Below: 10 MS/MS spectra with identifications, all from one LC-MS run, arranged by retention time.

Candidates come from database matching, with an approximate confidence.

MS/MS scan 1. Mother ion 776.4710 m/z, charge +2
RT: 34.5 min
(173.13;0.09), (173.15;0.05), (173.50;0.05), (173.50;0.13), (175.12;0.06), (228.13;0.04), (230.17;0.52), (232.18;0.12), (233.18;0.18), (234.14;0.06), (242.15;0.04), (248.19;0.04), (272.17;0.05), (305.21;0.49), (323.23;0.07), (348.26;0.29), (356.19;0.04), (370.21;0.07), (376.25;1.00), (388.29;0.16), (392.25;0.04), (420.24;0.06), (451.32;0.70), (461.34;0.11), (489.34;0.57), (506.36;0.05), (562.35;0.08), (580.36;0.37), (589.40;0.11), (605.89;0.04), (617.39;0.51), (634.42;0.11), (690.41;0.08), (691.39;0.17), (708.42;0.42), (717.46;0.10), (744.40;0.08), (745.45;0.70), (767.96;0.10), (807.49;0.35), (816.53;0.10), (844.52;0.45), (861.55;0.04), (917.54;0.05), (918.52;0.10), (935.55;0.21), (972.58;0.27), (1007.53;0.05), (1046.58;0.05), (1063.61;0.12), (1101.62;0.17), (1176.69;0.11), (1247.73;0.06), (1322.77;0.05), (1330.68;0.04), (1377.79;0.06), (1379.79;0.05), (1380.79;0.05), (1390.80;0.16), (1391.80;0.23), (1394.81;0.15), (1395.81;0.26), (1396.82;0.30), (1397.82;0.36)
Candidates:
  [TMTpro]-ALQQVQEK[TMTpro] 99%
Elemental formula: C56[13C]14H120N14[15N]4O20
Bond coverage: 7 of 7
Species: Rattus norvegicus
Order not shown by the fragments: none
Ion assignments: 228.13 [int(QV)], 242.15 [int(LQ)], 305.21 [whole tag], 348.26 [a(1)], 356.19 [int(QQV)], 370.21 [int(LQQ)], 376.25 [b(1)], 451.32 [y(1)], 461.34 [a(2)], 489.34 [b(2)], 562.35 [y(2)-H2O], 580.36 [y(2)], 589.40 [a(3)], 617.39 [b(3)], 690.41 [y(3)-H2O], 691.39 [y(3)-NH3], 708.42 [y(3)], 717.46 [a(4)], 745.45 [b(4)], 767.96 [prec-NH3^2], 807.49 [y(4)], 816.53 [a(5)], 844.52 [b(5)], 917.54 [y(5)-H2O], 918.52 [y(5)-NH3], 935.55 [y(5)], 972.58 [b(6)], 1046.58 [y(6)-NH3], 1063.61 [y(6)], 1101.62 [b(7)], 1176.69 [y(7)]

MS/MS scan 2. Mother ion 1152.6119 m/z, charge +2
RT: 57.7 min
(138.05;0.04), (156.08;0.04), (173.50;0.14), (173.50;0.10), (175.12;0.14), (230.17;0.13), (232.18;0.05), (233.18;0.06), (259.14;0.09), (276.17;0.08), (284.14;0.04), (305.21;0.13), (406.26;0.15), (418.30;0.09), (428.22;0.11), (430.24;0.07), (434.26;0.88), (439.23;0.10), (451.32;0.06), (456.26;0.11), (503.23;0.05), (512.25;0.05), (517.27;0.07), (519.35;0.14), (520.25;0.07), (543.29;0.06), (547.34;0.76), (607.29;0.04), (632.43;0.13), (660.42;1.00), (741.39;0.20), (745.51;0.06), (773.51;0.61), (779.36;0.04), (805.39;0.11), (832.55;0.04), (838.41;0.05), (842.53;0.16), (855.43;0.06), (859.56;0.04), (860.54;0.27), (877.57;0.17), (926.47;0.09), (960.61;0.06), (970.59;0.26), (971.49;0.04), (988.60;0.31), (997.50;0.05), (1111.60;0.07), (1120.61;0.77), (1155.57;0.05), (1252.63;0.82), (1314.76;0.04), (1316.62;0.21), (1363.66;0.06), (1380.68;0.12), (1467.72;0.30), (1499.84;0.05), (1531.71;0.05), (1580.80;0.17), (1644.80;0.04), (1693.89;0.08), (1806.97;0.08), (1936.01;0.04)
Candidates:
  [TMTpro]-ELLLSQPGTAANPTSPM[Oxidation]TR 99%
Elemental formula: C92[13C]7H167N25[15N]2O33S
Bond coverage: 12 of 18
Species: Rattus norvegicus
Order not shown by the fragments: P7-A10, A11-N12, P13-T14, P16-M17
Ion assignments: 175.12 [y(1)], 259.14 [y(2)-NH3], 276.17 [y(2)], 305.21 [whole tag], 406.26 [a(1)], 434.26 [b(1)], 456.26 [y(4)-CH4SO], 503.23 [y(4)-NH3], 512.25 [int(PGTAAN)], 519.35 [a(2)], 520.25 [y(4)], 543.29 [y(5)-CH4SO], 547.34 [b(2)], 607.29 [y(5)], 632.43 [a(3)], 660.42 [b(3)], 741.39 [y(7)-CH4SO], 745.51 [a(4)], 773.51 [b(4)], 805.39 [y(7)], 832.55 [a(5)], 842.53 [b(5)-H2O], 855.43 [y(8)-CH4SO], 860.54 [b(5)], 926.47 [y(9)-CH4SO], 960.61 [a(6)], 970.59 [b(6)-H2O], 988.60 [b(6)], 997.50 [y(10)-CH4SO], 1120.61 [prec-CH4SO^2], 1155.57 [y(12)-CH4SO], 1252.63 [y(13)-CH4SO], 1314.76 [b(10)], 1316.62 [y(13)], 1380.68 [y(14)-CH4SO], 1467.72 [y(15)-CH4SO], 1499.84 [b(12)], 1531.71 [y(15)], 1580.80 [y(16)-CH4SO], 1644.80 [y(16)], 1693.89 [y(17)-CH4SO], 1806.97 [y(18)-CH4SO]

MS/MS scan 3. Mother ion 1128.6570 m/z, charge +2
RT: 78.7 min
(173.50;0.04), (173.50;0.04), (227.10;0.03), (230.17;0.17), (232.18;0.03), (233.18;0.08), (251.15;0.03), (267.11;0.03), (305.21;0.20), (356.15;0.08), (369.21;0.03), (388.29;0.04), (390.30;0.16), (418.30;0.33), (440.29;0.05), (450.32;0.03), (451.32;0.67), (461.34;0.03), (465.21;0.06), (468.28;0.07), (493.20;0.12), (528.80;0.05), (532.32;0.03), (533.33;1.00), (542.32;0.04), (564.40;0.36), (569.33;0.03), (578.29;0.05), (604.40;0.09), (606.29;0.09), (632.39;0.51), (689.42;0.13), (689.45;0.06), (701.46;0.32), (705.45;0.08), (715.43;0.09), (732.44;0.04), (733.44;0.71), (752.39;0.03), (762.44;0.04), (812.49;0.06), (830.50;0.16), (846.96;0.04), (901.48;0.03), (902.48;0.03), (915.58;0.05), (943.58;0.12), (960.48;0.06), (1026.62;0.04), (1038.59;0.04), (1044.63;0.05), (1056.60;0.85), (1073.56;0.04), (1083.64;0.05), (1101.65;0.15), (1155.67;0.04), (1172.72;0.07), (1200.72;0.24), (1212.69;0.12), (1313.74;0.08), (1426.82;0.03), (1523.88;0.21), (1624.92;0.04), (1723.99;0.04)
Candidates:
  [TMTpro]-LDVTPLTGVPEEHIK[TMTpro] 99%
Elemental formula: C90[13C]14H172N20[15N]4O30
Bond coverage: 12 of 14
Species: Rattus norvegicus
Order not shown by the fragments: P5-L6, P10-E11
Ion assignments: 227.10 [int(PE)], 251.15 [int(HI)], 267.11 [int(EH)], 305.21 [whole tag], 356.15 [int(PEE)], 369.21 [int(PLTG)], 390.30 [a(1)], 418.30 [b(1)], 451.32 [y(1)], 468.28 [int(PLTGV)], 493.20 [int(PEEH)], 533.33 [b(2)], 564.40 [y(2)], 569.33 [y(7)-H2O^2], 604.40 [a(3)], 606.29 [int(PEEHI)], 632.39 [b(3)], 701.46 [y(3)], 705.45 [a(4)], 715.43 [b(4)-H2O], 733.44 [b(4)], 762.44 [y(11)^2], 812.49 [y(4)-H2O], 846.96 [b(13)^2], 915.58 [a(6)], 943.58 [b(6)], 1026.62 [b(7)-H2O], 1038.59 [y(6)-H2O], 1044.63 [b(7)], 1056.60 [y(6)], 1083.64 [b(8)-H2O], 1101.65 [b(8)], 1155.67 [y(7)], 1172.72 [a(9)], 1200.72 [b(9)], 1212.69 [y(8)], 1313.74 [y(9)], 1426.82 [b(11)], 1523.88 [y(11)], 1624.92 [y(12)], 1723.99 [y(13)]

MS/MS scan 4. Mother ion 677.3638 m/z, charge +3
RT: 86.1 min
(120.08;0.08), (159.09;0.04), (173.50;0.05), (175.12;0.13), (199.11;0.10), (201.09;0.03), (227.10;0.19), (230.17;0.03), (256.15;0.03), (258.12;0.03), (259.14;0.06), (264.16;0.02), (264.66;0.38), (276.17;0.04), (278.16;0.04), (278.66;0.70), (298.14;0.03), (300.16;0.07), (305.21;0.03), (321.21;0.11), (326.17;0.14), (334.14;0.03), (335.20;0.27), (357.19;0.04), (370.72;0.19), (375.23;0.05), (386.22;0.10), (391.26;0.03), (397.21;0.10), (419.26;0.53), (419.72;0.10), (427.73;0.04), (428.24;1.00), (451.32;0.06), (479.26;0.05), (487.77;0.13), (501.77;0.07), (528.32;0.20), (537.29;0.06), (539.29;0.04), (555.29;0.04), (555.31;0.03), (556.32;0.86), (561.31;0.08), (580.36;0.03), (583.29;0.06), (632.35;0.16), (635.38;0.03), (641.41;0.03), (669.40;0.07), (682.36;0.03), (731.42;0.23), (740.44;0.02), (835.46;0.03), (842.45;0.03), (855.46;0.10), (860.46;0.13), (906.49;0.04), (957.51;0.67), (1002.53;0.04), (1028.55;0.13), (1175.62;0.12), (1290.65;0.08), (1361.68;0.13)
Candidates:
  [TMTpro]-NHIADFAPEVAWVTR 99%
Elemental formula: C87[13C]7H141N23[15N]2O25
Bond coverage: 14 of 14
Order not shown by the fragments: none
Ion assignments: 120.08 [imm. F], 159.09 [imm. W], 175.12 [y(1)], 199.11 [int(PE-CO)], 227.10 [int(PE)], 258.12 [int(AW)], 259.14 [y(2)-NH3], 276.17 [y(2)], 278.66 [b(2)^2], 298.14 [int(APE)], 300.16 [int(IAD)], 305.21 [whole tag], 326.17 [int(PEV)], 334.14 [int(ADF)], 335.20 [b(3)^2], 357.19 [int(VAW)], 370.72 [b(4)^2], 375.23 [y(3)], 391.26 [a(1)], 397.21 [int(APEV)], 419.26 [b(1)], 419.72 [b(5)-NH3^2], 428.24 [b(5)^2], 479.26 [y(8)^2], 501.77 [b(6)^2], 528.32 [a(2)], 537.29 [b(7)^2], 539.29 [b(2)-NH3], 556.32 [b(2)], 561.31 [y(4)], 583.29 [int(PEVAW)], 632.35 [y(5)], 641.41 [a(3)], 669.40 [b(3)], 682.36 [int(PEVAWV)], 731.42 [y(6)], 740.44 [b(4)], 842.45 [y(7)-H2O], 855.46 [b(5)], 860.46 [y(7)], 957.51 [y(8)], 1002.53 [b(6)], 1028.55 [y(9)], 1175.62 [y(10)], 1290.65 [y(11)], 1361.68 [y(12)]

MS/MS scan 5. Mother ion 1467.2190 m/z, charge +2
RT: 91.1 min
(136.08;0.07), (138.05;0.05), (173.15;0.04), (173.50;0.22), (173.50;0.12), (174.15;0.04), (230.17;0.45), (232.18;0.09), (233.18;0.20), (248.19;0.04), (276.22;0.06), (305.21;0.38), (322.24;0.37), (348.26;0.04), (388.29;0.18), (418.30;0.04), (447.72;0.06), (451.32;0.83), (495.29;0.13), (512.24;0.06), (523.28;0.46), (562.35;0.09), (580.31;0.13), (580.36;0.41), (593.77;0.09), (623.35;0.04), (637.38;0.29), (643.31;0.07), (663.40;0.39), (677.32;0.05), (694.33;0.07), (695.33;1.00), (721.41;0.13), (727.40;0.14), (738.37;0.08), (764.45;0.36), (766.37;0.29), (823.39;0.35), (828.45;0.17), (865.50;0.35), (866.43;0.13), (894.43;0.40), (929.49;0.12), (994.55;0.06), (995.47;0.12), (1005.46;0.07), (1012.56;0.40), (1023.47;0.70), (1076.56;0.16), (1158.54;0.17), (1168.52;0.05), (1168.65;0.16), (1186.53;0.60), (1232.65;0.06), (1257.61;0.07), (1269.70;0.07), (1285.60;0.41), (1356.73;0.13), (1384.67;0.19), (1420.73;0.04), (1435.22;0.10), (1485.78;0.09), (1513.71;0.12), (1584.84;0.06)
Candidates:
  [TMTpro]-WGDAGAEYVMESTGVFTTM[Oxidation]EK[TMTpro] 90%
Elemental formula: C117[13C]14H199N25[15N]4O42S2
Bond coverage: 8 of 20
Species: Rattus norvegicus
Order not shown by the fragments: W1-E11, S12-T13, G14-V15
Ion assignments: 136.08 [imm. Y], 305.21 [whole tag], 451.32 [y(1)], 562.35 [y(2)-H2O], 580.36 [y(2)], 663.40 [y(3)-CH4SO], 727.40 [y(3)], 764.45 [y(4)-CH4SO], 828.45 [y(4)], 865.50 [y(5)-CH4SO], 929.49 [y(5)], 1012.56 [y(6)-CH4SO], 1076.56 [y(6)], 1168.65 [y(8)-CH4SO], 1232.65 [y(8)], 1269.70 [y(9)-CH4SO], 1356.73 [y(10)-CH4SO], 1420.73 [y(10)], 1435.22 [prec-CH4SO^2], 1485.78 [y(11)-CH4SO]

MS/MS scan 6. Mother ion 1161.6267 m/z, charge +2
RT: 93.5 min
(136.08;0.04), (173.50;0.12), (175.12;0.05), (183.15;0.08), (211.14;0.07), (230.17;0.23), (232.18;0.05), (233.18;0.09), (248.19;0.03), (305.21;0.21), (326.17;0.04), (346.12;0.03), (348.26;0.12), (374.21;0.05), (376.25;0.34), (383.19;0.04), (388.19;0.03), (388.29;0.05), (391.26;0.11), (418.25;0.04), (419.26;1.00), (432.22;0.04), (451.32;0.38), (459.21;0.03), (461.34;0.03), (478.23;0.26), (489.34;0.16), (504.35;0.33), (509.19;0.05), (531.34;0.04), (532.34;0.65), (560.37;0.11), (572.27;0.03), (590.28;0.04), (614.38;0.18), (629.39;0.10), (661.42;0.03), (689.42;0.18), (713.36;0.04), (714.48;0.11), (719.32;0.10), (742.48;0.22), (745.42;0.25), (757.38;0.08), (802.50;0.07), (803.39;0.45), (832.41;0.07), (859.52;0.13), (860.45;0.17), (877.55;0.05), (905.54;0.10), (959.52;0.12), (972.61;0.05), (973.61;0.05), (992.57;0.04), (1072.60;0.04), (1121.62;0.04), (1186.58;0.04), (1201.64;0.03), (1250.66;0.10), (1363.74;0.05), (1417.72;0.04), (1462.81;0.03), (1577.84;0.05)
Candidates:
  [TMTpro]-NLPIYSEEIVDMYK[TMTpro] 99%
Elemental formula: C94[13C]14H170N18[15N]4O31S
Bond coverage: 13 of 13
Species: Rattus norvegicus
Order not shown by the fragments: none
Ion assignments: 136.08 [imm. Y], 183.15 [int(LP-CO)], 211.14 [int(LP)], 305.21 [whole tag], 346.12 [int(SEE)], 374.21 [int(PIY)], 391.26 [a(1)], 419.26 [b(1)], 451.32 [y(1)], 459.21 [int(SEEI)], 504.35 [a(2)], 509.19 [int(YSEE)], 532.34 [b(2)], 590.28 [int(PIYSE)], 614.38 [y(2)], 629.39 [b(3)], 714.48 [a(4)], 719.32 [int(PIYSEE)], 742.48 [b(4)], 745.42 [y(3)], 860.45 [y(4)], 877.55 [a(5)], 905.54 [b(5)], 959.52 [y(5)], 992.57 [b(6)], 1072.60 [y(6)], 1121.62 [b(7)], 1201.64 [y(7)], 1250.66 [b(8)], 1363.74 [b(9)], 1417.72 [y(9)], 1462.81 [b(10)], 1577.84 [b(11)]

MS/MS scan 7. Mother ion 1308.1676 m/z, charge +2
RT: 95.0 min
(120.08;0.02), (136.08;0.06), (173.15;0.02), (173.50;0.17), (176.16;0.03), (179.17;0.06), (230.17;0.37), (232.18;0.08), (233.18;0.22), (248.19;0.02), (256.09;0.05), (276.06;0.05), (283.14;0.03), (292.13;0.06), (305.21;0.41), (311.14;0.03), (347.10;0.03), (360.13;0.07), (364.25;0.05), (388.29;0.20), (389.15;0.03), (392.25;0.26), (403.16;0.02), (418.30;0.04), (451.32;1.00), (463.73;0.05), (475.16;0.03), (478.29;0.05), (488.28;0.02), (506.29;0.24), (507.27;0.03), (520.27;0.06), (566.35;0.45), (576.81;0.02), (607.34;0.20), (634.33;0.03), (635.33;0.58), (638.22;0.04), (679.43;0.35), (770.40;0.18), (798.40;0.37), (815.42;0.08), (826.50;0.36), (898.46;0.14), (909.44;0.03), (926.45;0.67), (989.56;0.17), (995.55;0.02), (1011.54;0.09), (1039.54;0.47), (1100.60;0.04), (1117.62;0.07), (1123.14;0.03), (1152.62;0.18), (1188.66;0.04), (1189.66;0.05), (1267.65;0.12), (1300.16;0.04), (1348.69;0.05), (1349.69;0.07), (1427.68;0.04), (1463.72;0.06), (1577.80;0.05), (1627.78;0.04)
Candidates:
  [TMTpro]-SNEYQLIDC[Carbamidomethyl]AQYFLDK[TMTpro] 99%
Elemental formula: C105[13C]14H181N23[15N]4O36S
Bond coverage: 15 of 15
Order not shown by the fragments: none
Ion assignments: 120.08 [imm. F], 136.08 [imm. Y], 276.06 [int(DC[Carbamidomethyl])], 283.14 [int(YF-CO)], 292.13 [int(YQ)], 305.21 [whole tag], 311.14 [int(YF)], 347.10 [int(DC[Carbamidomethyl]A)], 360.13 [int(C[Carbamidomethyl]AQ)], 364.25 [a(1)], 389.15 [int(IDC[Carbamidomethyl])], 392.25 [b(1)], 451.32 [y(1)], 475.16 [int(DC[Carbamidomethyl]AQ)], 478.29 [a(2)], 488.28 [b(2)-H2O], 506.29 [b(2)], 566.35 [y(2)], 607.34 [a(3)], 635.33 [b(3)], 679.43 [y(3)], 770.40 [a(4)], 798.40 [b(4)], 826.50 [y(4)], 898.46 [a(5)], 909.44 [b(5)-NH3], 926.45 [b(5)], 989.56 [y(5)], 1011.54 [a(6)], 1039.54 [b(6)], 1100.60 [y(6)-NH3], 1117.62 [y(6)], 1152.62 [b(7)], 1188.66 [y(7)], 1189.66 [y(7) iso1], 1267.65 [b(8)], 1348.69 [y(8)], 1349.69 [y(8) iso1], 1427.68 [b(9)], 1463.72 [y(9)]

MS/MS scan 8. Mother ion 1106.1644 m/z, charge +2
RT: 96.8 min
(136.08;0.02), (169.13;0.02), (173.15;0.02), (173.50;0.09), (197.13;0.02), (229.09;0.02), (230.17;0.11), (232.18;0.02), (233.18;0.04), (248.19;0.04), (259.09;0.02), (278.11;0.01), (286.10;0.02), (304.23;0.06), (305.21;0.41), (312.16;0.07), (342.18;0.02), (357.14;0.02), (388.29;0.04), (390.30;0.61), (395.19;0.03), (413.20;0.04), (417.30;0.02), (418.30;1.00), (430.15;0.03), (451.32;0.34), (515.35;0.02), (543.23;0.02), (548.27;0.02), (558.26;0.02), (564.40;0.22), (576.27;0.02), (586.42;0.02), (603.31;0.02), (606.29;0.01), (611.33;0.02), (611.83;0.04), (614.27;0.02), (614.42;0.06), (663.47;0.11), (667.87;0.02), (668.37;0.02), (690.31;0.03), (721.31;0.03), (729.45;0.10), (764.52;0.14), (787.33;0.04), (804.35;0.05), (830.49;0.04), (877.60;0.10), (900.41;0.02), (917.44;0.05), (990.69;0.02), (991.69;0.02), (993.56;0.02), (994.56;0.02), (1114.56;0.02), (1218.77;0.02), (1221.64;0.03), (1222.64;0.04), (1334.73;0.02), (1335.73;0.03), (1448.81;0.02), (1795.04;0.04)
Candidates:
  [TMTpro]-IPVDTYNNILTVLK[TMTpro] 99%
Elemental formula: C90[13C]14H173N19[15N]4O28
Bond coverage: 12 of 13
Species: Rattus norvegicus
Order not shown by the fragments: none
Ion assignments: 136.08 [imm. Y], 169.13 [int(PV-CO)], 197.13 [int(PV)], 229.09 [int(NN)], 278.11 [int(YN)], 305.21 [whole tag], 312.16 [int(PVD)], 342.18 [int(NNI)], 390.30 [a(1)], 413.20 [int(PVDT)], 418.30 [b(1)], 451.32 [y(1)], 515.35 [b(2)], 564.40 [y(2)], 576.27 [int(PVDTY)], 586.42 [a(3)], 614.42 [b(3)], 663.47 [y(3)], 690.31 [int(PVDTYN)], 729.45 [b(4)], 764.52 [y(4)], 830.49 [b(5)], 877.60 [y(5)], 990.69 [y(6)], 991.69 [y(6) iso1], 993.56 [b(6)], 994.56 [b(6) iso1], 1218.77 [y(8)], 1221.64 [b(8)], 1222.64 [b(8) iso1], 1334.73 [b(9)]

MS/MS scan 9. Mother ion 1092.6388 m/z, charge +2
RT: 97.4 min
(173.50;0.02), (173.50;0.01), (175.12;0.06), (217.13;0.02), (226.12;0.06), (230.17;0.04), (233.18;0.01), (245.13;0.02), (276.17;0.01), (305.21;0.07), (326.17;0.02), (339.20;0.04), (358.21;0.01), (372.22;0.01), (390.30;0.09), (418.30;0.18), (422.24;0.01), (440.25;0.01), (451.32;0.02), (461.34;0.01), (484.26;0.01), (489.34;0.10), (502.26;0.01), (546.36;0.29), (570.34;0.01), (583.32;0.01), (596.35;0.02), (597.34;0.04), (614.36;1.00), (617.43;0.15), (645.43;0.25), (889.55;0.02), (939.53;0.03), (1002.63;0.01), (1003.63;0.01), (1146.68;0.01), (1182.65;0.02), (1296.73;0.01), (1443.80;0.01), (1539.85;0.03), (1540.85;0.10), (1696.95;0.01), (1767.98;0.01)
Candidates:
  [TMTpro]-LAGVPFLGSVPLDPQLTR 99%
Elemental formula: C95[13C]7H167N23[15N]2O27
Bond coverage: 11 of 17
Species: Rattus norvegicus
Order not shown by the fragments: P5-F6, G8-S9, P11-D13, P14-L16
Ion assignments: 175.12 [y(1)], 217.13 [int(PF-CO)], 226.12 [int(PQ)], 245.13 [int(PF)], 276.17 [y(2)], 305.21 [whole tag], 326.17 [int(PLD)], 339.20 [int(PQL)], 358.21 [int(PFL)], 372.22 [y(3)-NH3], 390.30 [a(1)], 418.30 [b(1)], 440.25 [int(PQLT)], 461.34 [a(2)], 489.34 [b(2)], 502.26 [int(PFLGS)], 546.36 [b(3)], 596.35 [y(5)-H2O], 597.34 [y(5)-NH3], 614.36 [y(5)], 617.43 [a(4)], 645.43 [b(4)], 889.55 [b(6)], 939.53 [y(8)], 1002.63 [b(7)], 1003.63 [b(7) iso1], 1146.68 [b(9)], 1182.65 [y(11)], 1539.85 [y(14)]

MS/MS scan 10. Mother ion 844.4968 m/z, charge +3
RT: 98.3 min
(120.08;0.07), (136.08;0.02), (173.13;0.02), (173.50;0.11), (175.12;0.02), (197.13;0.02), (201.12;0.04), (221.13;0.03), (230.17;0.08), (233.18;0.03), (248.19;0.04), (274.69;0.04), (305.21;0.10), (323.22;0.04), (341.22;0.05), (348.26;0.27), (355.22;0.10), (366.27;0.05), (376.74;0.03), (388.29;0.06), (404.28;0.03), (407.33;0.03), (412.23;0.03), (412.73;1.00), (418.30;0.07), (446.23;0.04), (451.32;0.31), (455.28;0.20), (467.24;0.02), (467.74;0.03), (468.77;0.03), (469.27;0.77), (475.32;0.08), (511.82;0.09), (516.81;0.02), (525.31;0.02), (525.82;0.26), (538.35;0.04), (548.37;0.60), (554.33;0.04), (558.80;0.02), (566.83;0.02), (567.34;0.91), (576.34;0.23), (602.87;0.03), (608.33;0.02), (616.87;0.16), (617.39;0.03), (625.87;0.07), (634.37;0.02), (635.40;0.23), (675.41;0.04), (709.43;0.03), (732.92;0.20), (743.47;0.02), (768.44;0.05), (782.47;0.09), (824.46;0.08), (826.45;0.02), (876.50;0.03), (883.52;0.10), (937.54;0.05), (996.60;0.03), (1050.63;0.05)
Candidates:
  [TMTpro]-LGPHDLITVVDAITFSPK[TMTpro] 99%
Elemental formula: C105[13C]14H193N23[15N]4O32
Bond coverage: 16 of 17
Order not shown by the fragments: P3-H4
Ion assignments: 120.08 [imm. F], 173.13 [int(TV-CO)], 201.12 [int(TV)], 274.69 [y(2)^2], 305.21 [whole tag], 355.22 [b(4)^2], 412.73 [b(5)^2], 418.30 [b(1)], 451.32 [y(1)], 469.27 [b(6)^2], 475.32 [b(2)], 516.81 [b(7)-H2O^2], 525.31 [y(7)-H2O^2], 525.82 [b(7)^2], 548.37 [y(2)], 567.34 [b(8)-H2O^2], 576.34 [b(8)^2], 616.87 [b(9)-H2O^2], 617.39 [y(3)-H2O], 625.87 [b(9)^2], 635.40 [y(3)], 675.41 [b(10)^2], 709.43 [b(4)], 732.92 [b(11)^2], 768.44 [b(12)^2], 782.47 [y(4)], 824.46 [b(5)], 883.52 [y(5)], 937.54 [b(6)], 996.60 [y(6)], 1050.63 [b(7)]

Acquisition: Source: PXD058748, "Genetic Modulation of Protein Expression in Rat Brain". Sample from Rattus norvegicus. Sample conditions: material: whole brain. The protease used was trypsin. Instrument: Orbitrap Fusion; fragmentation: HCD.